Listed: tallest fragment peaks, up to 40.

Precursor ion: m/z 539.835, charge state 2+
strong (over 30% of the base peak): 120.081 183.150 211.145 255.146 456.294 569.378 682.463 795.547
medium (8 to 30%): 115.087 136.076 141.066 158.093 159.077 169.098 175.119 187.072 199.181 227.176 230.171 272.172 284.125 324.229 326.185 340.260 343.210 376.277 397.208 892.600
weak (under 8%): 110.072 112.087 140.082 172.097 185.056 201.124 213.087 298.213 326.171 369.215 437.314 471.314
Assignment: ADPLILLAPR
How sure: 99%
Mods: none
Share of listed intensity explained: 84%
Organism: Drosophila melanogaster
Neutral mass: 1077.655 Da
Residues whose order the peaks leave open: A1-D2
Ions assigned: 175.119 is y1 | 272.172 is y2 | 343.210 is y3 | 456.294 is y4 | 569.378 is y5 | 682.463 is y6 | 795.547 is y7 | 892.600 is y8 | 187.072 is b2 | 284.125 is b3 | 397.208 is b4 | 158.093 is y1-NH3 | 255.146 is y2-NH3 | 326.185 is y3-NH3 | 159.077 is a2 | 369.215 is a4 | 169.098 is internal AP | 183.150 is internal PL-CO | 199.181 is internal LI-CO | 211.145 is internal PL | 213.087 is internal DP | 227.176 is internal LI | 298.213 is internal LLA | 324.229 is internal PLI | 326.171 is internal DPL | 340.260 is internal LIL | 437.314 is internal PLIL | 112.087 is immonium R-NH3

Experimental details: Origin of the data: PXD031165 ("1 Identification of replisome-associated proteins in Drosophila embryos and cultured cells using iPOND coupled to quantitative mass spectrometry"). Source organism: Drosophila melanogaster. Digestion was done with trypsin. The fragments were produced by HCD.